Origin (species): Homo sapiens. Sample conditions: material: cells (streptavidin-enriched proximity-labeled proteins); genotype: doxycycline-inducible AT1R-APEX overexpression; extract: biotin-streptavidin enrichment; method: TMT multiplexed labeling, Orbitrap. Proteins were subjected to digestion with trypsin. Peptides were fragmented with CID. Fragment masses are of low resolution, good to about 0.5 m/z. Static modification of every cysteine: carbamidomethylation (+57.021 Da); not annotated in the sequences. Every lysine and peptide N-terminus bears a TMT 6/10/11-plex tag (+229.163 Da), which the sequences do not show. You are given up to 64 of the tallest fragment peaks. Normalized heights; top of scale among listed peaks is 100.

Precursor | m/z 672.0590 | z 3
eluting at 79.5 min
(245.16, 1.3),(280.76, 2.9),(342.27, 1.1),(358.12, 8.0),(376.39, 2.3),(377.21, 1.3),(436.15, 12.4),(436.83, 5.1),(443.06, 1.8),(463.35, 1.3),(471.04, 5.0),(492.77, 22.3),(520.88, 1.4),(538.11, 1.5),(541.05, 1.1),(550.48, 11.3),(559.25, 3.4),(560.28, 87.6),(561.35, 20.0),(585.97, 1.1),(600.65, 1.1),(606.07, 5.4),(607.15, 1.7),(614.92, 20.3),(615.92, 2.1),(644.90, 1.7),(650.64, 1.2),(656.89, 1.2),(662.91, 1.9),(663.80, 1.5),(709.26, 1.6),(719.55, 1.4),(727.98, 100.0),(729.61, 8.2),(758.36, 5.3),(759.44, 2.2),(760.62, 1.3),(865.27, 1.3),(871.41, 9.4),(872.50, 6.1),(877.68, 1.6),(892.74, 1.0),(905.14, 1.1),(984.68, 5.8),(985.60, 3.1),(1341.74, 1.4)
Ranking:
1. CATPVIIDEILPSK (prob. 99%)
Molecular formula: C85[13C]8H158N18[15N]2O26S
Calculated monoisotopic mass: 2013.1586 Da
Error: -1.7 ppm
Explained intensity: 86%
Bond coverage: 8 of 13
Organism: Homo sapiens
Precursor neutral mass: 2013.155 Da
Assignments:
y1: 376.39
y3: 560.28
y3++: 280.76
b5: 758.36
b6: 871.41
b6++: 436.15
b7: 984.68
b7++: 492.77
b8++: 550.48
b9++: 614.92
b10: 1341.74
b11++: 727.98
y1-H2O: 358.12
b9-H2O++: 606.07
y3 isotope: 561.35
b5 isotope: 759.44
b6 isotope: 872.50
b7 isotope: 985.60